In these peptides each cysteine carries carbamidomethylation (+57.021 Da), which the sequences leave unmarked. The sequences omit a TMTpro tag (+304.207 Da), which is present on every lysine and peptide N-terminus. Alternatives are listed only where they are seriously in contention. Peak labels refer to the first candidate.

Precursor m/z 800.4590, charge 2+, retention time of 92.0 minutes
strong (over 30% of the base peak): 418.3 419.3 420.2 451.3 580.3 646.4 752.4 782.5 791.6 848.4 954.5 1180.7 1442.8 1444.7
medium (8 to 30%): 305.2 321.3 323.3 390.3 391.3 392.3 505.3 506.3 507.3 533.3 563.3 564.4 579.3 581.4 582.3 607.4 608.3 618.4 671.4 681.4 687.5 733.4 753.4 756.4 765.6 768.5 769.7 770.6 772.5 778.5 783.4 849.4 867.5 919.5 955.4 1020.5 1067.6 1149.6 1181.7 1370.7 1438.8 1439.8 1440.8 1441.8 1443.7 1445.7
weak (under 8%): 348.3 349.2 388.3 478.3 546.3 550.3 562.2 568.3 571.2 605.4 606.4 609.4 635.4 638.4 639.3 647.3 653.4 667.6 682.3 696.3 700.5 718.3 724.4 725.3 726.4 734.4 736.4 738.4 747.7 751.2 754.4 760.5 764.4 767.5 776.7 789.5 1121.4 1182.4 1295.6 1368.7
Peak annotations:
mz,ion
420.2,b(1)
752.4,y(4)
848.4,b(5)
791.6,precursor-H2O++
954.5,y(6)
646.4,b(3)
1180.7,y(8)
451.3,y(1)
580.3,y(2)
533.3,b(2)
681.4,y(3)
1149.6,b(8)
505.3,a(2)
1067.6,y(7)
563.3,y(2)-NH3
867.5,y(5)
919.5,b(6)
955.4,y(6) isotope
753.4,y(4) isotope
618.4,a(3)
1020.5,b(7)
733.4,b(4)
1181.7,y(8) isotope
682.3,y(3) isotope
647.3,b(3) isotope
Top hit: DLISDATEK
ID confidence: confident, 99%
PTMs: only the fixed ones; Chemical formula: C57[13C]14H120N12[15N]4O24; Precursor mass error: +1.4 ppm; Backbone bonds with an ion: 8 of 8; Source protein: Centrosome-associated protein 350 (CEP350, Q5VT06); Organism: Homo sapiens; Neutral mass: 1598.903 Da

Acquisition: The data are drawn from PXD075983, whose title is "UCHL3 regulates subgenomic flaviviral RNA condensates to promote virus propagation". In terms of species, the sample is from Homo sapiens. The study asks which host proteins associate with Zika virus subgenomic flaviviral RNA (sfRNA) during infection. HEK293 cells expressing a BoxB-tagged sfRNA or a control RNA motif together with the BASU biotin ligase were infected with Zika virus or mock-infected, and biotinylated proteins were captured on streptavidin and quantified by isobaric-labelled LC-MS/MS. Conditions of this sample: strain: HEK293; material: streptavidin pulldown of cell lysate; extract: biotinylated proteins (BASU proximity labelling, streptavidin enrichment); mixed conditions: ZIKV sfRNA-BoxB or control RNA motif, Zika virus or mock infection. The protease used was trypsin. How were the spectra acquired? On Q Exactive HF, using CID. Fragment tolerance: 0.5 m/z.